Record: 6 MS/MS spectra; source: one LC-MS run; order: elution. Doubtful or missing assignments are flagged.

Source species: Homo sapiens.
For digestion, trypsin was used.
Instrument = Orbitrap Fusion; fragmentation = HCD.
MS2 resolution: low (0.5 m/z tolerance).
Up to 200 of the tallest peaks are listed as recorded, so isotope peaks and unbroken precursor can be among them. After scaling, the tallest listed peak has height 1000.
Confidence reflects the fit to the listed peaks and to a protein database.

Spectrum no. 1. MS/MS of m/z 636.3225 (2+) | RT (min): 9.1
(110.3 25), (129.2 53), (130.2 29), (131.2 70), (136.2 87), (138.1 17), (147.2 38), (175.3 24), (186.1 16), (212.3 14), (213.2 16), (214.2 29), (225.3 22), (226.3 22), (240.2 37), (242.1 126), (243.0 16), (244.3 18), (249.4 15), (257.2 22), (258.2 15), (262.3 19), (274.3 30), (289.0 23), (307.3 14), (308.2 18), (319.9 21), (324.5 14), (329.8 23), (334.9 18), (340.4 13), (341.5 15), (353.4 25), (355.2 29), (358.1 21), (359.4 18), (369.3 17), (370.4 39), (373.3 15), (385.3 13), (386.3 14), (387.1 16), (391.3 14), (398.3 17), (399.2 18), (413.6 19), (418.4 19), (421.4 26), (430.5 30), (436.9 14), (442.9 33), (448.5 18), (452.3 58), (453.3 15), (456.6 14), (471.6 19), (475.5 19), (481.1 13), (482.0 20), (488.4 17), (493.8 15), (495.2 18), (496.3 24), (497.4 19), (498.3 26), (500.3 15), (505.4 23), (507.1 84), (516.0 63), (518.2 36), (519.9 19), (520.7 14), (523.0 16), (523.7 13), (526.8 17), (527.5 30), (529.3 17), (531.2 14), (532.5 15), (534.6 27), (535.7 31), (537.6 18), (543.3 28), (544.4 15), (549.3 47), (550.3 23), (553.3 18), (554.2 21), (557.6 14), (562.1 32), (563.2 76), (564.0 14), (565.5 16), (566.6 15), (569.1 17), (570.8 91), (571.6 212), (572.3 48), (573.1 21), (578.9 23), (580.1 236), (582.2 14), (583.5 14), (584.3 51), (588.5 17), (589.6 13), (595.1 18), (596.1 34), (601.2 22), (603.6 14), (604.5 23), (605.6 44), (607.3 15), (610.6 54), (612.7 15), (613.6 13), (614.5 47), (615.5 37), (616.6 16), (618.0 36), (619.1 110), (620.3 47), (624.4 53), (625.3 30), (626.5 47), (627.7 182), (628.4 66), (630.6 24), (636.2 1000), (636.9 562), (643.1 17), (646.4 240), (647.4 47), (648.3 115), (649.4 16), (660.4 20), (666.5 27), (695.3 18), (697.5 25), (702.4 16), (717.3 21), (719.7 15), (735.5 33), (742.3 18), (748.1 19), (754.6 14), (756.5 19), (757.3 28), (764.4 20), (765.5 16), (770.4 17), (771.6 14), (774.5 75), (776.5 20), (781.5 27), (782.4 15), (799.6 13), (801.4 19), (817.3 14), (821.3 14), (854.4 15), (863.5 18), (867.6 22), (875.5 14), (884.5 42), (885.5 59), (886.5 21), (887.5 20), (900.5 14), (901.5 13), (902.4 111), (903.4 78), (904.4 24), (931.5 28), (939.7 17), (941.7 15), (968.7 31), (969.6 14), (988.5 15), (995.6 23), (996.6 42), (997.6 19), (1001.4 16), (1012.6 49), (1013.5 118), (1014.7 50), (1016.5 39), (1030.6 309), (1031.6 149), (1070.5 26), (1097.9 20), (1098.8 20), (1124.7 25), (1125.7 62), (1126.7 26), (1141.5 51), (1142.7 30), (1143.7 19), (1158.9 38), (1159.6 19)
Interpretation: IQQQQPPPGEK + a sodium ion in place of a proton (+21.982 Da) (site open) (confidence 0.90)
Ions assigned:
ion	m/z
y(1)-H2O	129.2
y(1)	147.2
a(2)	214.2
b(2)	242.1
y(3)	355.2
b(3)	370.4
y(4)	452.3
y(4)+i	453.3
b(4)	498.3
y(9)²⁺	516.0
y(5)	549.3
y(5)+i	550.3
y(10)²⁺	580.1
b(5)	626.5
prec-H2O²⁺	627.7
y(6)	646.4
y(6)+i	647.4
y(7)	774.5
y(8)-H2O	884.5
b(8)-NH3	900.5
y(8)	902.4
y(8)+i	903.4
y(9)	1030.6
y(9)+i	1031.6
b(10)	1125.7
b(10)+i	1126.7
y(10)-NH3	1141.5
y(10)-NH3+i	1142.7

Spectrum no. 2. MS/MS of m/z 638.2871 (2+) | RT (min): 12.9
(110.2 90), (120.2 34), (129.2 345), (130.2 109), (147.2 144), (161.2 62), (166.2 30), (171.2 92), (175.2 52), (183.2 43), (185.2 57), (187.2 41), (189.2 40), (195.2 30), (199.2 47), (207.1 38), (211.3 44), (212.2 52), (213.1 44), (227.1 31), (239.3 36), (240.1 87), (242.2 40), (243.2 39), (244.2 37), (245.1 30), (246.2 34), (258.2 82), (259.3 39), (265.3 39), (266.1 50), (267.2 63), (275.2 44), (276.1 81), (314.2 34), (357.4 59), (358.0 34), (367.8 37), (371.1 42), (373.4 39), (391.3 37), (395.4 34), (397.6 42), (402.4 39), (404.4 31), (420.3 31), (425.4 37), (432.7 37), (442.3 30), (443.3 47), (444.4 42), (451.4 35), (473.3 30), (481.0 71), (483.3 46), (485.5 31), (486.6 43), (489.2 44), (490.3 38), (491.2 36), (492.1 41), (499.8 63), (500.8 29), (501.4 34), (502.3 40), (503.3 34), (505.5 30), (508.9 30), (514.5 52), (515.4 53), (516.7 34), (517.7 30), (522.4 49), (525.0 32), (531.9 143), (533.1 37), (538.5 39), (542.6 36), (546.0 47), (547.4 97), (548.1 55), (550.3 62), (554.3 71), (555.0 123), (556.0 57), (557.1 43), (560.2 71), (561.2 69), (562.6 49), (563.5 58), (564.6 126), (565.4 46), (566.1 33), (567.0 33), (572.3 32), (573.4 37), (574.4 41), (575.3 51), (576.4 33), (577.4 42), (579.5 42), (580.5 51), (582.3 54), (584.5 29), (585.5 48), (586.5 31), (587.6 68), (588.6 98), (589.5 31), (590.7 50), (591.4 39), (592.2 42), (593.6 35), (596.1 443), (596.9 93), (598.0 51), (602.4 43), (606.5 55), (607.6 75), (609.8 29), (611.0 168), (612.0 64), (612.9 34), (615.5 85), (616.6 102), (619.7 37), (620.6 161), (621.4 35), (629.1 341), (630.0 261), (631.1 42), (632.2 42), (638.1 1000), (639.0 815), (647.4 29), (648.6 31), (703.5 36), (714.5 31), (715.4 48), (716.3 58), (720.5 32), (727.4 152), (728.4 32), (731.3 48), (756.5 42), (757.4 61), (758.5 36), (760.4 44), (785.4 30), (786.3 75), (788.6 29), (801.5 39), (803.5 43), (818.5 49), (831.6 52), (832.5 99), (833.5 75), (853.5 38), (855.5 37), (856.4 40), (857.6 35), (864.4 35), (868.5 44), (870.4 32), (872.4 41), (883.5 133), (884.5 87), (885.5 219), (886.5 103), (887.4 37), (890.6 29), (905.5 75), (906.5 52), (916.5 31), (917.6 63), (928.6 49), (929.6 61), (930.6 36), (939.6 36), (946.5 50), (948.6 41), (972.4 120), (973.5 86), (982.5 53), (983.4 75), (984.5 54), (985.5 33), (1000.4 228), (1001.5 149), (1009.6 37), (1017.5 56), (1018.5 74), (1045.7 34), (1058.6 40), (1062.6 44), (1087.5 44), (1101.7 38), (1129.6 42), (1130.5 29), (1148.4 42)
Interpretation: FKDVAGC(cam)EEAK with a sodium ion in place of a proton (+21.982 Da) (unlocalised) (confidence 0.90)
Ions assigned:
ion	m/z
y(1)-H2O	129.2
y(1)	147.2
b(2)-H2O	258.2
b(2)	276.1
b(3)	391.3
b(4)-NH3	473.3
prec-H2O²⁺	629.1
y(6)	715.4
b(7)-H2O	760.4
y(7)	786.3
y(8)	885.5
y(8)+i	886.5
b(8)	929.6
b(8)+i	930.6
y(9)	1000.4
y(9)+i	1001.5
b(10)	1129.6
b(10)+i	1130.5

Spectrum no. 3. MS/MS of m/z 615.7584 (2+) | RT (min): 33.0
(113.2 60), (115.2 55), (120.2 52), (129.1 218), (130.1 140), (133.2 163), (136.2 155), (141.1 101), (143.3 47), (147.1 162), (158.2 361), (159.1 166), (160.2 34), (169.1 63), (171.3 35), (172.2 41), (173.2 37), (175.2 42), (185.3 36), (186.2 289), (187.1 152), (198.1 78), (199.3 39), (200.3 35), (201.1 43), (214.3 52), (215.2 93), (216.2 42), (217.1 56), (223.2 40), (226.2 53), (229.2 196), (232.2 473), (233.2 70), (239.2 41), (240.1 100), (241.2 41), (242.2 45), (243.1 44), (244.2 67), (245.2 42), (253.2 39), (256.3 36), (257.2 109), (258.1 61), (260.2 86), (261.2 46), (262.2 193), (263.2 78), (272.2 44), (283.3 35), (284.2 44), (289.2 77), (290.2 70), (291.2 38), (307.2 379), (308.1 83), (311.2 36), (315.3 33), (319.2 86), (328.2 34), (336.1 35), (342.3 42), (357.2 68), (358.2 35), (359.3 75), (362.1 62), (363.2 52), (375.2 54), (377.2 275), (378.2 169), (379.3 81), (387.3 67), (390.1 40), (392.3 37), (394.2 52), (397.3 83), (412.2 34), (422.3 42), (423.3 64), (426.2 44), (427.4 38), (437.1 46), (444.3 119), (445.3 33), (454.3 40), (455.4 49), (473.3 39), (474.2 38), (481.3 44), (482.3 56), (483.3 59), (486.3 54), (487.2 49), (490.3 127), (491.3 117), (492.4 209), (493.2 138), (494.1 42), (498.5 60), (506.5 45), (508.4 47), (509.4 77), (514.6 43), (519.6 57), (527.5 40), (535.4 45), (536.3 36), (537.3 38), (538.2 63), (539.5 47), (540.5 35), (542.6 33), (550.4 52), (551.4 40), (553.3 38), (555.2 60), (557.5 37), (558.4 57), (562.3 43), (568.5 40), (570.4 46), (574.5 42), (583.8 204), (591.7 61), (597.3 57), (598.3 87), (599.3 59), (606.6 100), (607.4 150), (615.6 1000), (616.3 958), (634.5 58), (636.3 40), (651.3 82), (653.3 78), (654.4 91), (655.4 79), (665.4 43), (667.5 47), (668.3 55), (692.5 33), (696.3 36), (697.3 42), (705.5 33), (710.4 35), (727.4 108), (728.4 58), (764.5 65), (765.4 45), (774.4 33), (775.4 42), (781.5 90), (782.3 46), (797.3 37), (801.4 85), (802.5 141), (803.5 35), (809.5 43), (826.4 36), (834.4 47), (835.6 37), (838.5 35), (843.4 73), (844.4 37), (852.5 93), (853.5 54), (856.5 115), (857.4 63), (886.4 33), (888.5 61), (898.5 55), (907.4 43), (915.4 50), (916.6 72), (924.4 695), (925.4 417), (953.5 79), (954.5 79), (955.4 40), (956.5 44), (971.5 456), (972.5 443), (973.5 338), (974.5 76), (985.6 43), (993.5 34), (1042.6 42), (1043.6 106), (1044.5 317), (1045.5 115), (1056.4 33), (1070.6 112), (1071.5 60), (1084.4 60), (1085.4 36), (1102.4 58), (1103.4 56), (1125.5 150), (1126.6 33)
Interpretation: C(cam)VDEGLLDC(cam)K with a sodium ion in place of a proton (+21.982 Da); the site is not settled (confidence 0.90)
Ions assigned:
ion	m/z
y(1)-H2O	129.1
a(1)	133.2
y(1)	147.1
a(2)	232.2
b(2)	260.2
y(2)-H2O	289.2
y(2)	307.2
b(3)-H2O	357.2
b(3)	375.2
y(3)	444.3
y(3)+i	445.3
y(6)	727.4
y(6)+i	728.4
y(7)-H2O	838.5
y(7)	856.5
y(7)+i	857.4
b(8)	924.4
b(8)+i	925.4
y(8)	971.5
y(9)	1070.6
y(9)+i	1071.5
b(9)	1084.4
b(9)+i	1085.4

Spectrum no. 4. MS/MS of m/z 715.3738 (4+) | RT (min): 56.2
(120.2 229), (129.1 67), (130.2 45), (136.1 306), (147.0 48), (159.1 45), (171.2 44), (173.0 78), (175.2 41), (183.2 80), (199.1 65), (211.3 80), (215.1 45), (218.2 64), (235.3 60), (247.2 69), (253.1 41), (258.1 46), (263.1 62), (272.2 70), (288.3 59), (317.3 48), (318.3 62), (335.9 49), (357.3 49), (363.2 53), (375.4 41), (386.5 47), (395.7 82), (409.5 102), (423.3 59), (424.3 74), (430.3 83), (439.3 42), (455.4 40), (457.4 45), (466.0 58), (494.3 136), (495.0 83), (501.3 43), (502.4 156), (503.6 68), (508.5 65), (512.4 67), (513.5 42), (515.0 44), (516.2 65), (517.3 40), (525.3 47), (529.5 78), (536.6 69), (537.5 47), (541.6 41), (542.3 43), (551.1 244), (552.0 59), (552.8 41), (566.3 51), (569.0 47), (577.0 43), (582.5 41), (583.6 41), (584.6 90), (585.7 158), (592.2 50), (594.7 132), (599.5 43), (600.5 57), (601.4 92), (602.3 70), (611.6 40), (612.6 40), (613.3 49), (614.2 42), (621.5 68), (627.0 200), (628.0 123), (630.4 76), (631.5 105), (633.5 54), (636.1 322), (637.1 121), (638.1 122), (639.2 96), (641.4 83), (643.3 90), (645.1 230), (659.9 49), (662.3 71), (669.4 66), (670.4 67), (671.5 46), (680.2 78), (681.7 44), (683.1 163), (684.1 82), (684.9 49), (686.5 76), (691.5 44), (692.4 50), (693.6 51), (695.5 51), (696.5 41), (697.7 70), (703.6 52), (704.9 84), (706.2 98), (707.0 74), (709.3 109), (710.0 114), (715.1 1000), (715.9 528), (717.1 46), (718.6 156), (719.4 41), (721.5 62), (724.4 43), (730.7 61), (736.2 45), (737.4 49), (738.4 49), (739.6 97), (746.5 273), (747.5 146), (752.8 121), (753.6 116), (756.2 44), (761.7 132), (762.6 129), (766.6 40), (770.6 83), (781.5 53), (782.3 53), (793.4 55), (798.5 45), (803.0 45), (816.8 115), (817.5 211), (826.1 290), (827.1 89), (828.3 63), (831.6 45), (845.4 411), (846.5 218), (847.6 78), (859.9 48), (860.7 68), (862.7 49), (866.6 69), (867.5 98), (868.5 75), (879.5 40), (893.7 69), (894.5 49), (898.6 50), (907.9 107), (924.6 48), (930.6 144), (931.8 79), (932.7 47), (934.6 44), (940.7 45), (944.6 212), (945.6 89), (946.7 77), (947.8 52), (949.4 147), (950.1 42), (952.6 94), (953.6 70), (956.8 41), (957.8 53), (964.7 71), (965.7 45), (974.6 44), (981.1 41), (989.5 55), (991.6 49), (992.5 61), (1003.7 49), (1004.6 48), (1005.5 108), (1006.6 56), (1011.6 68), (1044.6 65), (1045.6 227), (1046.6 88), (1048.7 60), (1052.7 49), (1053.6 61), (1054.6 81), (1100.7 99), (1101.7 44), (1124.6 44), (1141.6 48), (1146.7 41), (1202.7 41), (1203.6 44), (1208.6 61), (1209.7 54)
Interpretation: KPIH(cam)HFLGISTFSQYTVVDENAVAK (confidence 0.30); K(cam)PIHHFLGISTFSQYTVVDENAVAK (confidence 0.20); KPIHH(cam)FLGISTFSQYTVVDENAVAK (confidence 0.20); another sequence or form (confidence 0.30)
Ions assigned for the leading candidate:
ion	m/z
imm. F	120.2
imm. Y	136.1
y(2)	218.2
y(3)	317.3
b(8)²⁺	494.3
y(5)	502.4
b(9)²⁺ or b(14)³⁺	551.1
b(10)²⁺	594.7
y(6)	631.5
b(11)²⁺	645.1
b(5)	670.4
b(12)²⁺	718.6
y(7)	746.5
y(7)+i	747.5
b(6)	817.5
b(14)²⁺	826.1
y(8)	845.4
y(8)+i	846.5
b(7)	930.6
b(7)+i	931.8
y(9)	944.6
y(9)+i	945.6
y(10)	1045.6
y(10)+i	1046.6
b(9)	1100.7
b(9)+i	1101.7
y(11)	1208.6
y(11)+i	1209.7

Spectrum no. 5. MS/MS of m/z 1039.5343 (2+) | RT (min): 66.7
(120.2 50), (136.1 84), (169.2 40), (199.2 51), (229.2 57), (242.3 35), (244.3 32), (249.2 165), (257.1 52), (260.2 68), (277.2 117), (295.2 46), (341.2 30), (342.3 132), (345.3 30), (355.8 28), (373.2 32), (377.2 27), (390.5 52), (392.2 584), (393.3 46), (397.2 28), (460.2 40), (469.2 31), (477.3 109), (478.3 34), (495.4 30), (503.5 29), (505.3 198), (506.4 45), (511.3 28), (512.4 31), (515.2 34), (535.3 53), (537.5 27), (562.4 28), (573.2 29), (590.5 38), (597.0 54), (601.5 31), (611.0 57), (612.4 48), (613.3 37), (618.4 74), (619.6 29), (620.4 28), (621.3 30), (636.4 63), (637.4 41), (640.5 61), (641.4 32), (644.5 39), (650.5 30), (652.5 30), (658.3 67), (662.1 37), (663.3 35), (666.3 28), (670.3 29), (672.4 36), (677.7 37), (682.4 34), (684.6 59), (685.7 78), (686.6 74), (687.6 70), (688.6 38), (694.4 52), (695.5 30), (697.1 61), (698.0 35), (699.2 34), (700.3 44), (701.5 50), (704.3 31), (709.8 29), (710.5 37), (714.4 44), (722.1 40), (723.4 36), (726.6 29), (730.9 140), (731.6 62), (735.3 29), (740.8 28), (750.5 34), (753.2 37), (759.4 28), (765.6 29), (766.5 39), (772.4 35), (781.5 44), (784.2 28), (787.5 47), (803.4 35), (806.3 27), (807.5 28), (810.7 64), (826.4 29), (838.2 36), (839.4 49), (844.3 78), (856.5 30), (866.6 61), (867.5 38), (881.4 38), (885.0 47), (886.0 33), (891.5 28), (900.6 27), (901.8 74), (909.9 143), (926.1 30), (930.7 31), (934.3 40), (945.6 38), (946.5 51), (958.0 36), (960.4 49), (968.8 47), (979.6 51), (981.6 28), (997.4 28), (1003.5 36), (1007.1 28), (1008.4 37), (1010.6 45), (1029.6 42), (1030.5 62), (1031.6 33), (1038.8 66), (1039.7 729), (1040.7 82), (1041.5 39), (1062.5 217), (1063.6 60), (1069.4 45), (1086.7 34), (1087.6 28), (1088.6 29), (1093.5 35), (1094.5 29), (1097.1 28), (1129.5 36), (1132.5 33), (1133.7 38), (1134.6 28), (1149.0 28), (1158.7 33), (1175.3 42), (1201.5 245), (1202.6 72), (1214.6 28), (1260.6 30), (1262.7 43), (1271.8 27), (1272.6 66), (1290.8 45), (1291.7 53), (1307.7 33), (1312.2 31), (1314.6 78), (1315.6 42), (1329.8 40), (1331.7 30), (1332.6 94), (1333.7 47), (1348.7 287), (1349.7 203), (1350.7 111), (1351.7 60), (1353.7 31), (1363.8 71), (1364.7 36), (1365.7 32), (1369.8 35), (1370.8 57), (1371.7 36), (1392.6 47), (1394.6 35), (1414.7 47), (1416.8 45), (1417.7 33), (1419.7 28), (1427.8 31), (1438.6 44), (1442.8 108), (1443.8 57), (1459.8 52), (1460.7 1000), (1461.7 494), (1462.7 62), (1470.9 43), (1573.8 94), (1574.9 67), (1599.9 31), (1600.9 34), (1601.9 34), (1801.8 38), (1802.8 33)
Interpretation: no confident match

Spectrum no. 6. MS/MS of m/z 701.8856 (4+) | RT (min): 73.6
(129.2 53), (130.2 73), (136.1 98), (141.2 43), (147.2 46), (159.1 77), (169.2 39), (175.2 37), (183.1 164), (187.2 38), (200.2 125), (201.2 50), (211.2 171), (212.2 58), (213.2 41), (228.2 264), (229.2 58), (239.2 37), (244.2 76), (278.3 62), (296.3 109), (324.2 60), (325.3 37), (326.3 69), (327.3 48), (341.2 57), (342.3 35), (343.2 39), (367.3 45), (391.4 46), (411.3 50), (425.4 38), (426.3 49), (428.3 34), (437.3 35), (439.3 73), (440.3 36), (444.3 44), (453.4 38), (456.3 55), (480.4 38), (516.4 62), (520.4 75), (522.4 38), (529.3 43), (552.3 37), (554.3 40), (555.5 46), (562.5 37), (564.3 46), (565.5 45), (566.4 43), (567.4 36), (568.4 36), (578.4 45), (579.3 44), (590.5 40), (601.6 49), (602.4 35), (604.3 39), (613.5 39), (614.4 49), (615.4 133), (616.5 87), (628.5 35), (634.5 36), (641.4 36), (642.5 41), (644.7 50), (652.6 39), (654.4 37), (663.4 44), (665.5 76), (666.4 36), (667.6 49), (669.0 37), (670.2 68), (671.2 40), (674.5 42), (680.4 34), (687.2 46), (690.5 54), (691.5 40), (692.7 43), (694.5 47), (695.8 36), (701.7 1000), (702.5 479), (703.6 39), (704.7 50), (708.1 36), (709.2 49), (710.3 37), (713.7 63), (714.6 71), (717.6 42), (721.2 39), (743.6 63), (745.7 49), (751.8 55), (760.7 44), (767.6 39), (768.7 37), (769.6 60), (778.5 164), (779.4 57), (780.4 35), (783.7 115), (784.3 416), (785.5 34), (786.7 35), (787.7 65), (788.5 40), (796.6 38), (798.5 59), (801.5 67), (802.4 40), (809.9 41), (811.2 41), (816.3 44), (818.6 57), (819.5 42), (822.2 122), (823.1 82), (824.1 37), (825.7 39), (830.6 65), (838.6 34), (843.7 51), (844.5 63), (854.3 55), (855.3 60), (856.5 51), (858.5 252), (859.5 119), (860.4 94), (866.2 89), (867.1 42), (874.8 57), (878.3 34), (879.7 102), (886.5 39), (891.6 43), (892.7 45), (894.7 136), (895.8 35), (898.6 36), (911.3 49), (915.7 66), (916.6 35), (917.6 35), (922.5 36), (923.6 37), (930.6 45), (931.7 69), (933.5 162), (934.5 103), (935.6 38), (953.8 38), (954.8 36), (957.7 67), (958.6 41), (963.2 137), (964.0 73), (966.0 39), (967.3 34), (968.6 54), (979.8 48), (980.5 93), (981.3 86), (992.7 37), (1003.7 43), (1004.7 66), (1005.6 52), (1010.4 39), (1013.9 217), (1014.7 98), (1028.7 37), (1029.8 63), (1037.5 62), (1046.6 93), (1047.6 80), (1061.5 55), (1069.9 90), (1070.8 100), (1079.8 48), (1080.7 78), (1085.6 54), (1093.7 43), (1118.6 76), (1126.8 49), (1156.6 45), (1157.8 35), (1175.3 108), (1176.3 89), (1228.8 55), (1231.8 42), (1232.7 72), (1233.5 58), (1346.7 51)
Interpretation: LNLDPLITHTLNLDK(cam)INEAVELMK (confidence 0.85); another sequence or form (confidence 0.15)
Mods: carbamidomethylation on K15
Intensity explained: 15%
Cleavages seen: 16 of 23
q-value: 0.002
Ions assigned:
ion	m/z
y(1)	147.2
a(2)	200.2
b(2)	228.2
y(2)	278.3
b(3)	341.2
b(4)	456.3
y(4)	520.4
y(6)	690.5
y(15)²⁺	894.7
y(8)	933.5
y(8)+i	934.5
y(16)²⁺	963.2
y(17)²⁺	1013.9
y(9)	1046.6
b(19)²⁺	1093.7
b(10)	1118.6
y(19)²⁺	1126.8
y(20)²⁺	1175.3
y(21)²⁺	1232.7
y(11)	1346.7